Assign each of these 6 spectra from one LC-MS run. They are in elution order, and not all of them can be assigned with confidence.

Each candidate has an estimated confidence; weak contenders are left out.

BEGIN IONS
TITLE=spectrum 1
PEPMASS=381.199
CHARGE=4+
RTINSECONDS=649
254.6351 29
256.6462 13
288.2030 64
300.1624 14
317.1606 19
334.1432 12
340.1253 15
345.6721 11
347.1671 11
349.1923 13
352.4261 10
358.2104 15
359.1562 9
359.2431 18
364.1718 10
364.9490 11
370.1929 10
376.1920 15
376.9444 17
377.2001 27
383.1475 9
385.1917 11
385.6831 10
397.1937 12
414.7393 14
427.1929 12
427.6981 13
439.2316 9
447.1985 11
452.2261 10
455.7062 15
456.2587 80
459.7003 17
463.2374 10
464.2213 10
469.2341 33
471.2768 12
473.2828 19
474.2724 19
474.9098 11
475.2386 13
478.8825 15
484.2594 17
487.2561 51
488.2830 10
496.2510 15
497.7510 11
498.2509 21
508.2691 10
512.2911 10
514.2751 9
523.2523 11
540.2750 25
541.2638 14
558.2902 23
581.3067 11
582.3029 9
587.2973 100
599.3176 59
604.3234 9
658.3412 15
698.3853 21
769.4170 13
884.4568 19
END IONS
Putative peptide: no reliable match

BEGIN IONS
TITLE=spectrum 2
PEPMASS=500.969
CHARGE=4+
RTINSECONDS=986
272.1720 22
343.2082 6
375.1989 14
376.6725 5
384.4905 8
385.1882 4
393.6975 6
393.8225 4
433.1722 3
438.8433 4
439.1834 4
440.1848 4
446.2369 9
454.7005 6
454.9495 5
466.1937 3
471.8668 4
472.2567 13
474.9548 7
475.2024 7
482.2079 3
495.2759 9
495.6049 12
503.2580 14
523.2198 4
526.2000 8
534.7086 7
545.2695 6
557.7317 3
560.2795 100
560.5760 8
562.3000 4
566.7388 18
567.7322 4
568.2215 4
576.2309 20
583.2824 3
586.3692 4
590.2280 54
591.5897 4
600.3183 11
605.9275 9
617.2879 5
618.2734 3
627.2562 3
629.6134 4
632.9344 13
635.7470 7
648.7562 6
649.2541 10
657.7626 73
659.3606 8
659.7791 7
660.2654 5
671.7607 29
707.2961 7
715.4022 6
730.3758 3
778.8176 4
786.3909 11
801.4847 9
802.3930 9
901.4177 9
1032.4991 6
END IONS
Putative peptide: unassigned

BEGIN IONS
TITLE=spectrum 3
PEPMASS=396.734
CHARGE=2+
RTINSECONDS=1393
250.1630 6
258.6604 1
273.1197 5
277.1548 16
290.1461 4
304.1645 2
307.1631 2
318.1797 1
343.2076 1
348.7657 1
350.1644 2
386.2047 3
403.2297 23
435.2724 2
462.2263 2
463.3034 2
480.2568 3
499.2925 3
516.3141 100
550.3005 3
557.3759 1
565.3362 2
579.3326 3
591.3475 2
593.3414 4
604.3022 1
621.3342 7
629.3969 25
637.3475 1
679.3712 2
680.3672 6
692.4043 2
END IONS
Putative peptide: no reliable match

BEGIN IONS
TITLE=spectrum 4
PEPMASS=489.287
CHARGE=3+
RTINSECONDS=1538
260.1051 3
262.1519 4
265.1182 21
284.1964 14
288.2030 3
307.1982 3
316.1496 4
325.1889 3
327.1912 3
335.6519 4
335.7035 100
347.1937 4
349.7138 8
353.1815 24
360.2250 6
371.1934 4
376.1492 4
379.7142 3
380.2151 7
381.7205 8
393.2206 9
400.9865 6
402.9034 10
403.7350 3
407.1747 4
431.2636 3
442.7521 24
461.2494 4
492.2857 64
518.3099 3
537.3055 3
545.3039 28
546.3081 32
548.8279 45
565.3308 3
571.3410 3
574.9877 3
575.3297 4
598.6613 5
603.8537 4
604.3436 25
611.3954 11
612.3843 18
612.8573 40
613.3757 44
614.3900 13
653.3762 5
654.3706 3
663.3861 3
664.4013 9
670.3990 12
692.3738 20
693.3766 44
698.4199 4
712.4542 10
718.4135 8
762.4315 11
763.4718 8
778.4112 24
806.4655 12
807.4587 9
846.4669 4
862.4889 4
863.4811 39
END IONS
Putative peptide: no confident match

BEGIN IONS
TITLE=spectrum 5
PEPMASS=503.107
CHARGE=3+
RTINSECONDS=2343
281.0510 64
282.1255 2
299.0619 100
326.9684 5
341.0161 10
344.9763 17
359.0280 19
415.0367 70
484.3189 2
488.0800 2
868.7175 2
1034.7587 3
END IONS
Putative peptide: not identified

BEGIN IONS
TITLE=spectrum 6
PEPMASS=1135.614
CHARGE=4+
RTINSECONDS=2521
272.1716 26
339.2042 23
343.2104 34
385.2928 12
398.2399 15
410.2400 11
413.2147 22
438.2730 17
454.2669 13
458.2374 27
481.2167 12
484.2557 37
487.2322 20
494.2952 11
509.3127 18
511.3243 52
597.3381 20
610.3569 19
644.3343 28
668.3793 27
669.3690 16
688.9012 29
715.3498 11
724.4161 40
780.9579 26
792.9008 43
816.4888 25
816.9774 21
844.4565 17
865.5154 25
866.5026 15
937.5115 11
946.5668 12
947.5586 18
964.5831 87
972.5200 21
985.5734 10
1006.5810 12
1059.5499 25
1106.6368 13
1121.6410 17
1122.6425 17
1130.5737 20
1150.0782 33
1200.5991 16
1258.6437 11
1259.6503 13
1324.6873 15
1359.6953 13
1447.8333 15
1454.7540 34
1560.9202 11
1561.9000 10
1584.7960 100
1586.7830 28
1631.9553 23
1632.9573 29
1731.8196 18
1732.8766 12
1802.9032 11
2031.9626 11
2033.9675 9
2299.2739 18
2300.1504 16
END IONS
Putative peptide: not identified

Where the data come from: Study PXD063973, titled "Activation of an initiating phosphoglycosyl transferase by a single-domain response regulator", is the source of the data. The biological source of the sample is Myxococcus xanthus DK 1622. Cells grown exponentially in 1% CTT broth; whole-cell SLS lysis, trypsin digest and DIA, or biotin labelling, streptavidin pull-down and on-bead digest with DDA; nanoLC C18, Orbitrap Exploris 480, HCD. Sample conditions: strain: DK1622 background; material: cells. Proteins were subjected to digestion with trypsin. Setup: Orbitrap Exploris 480, HCD.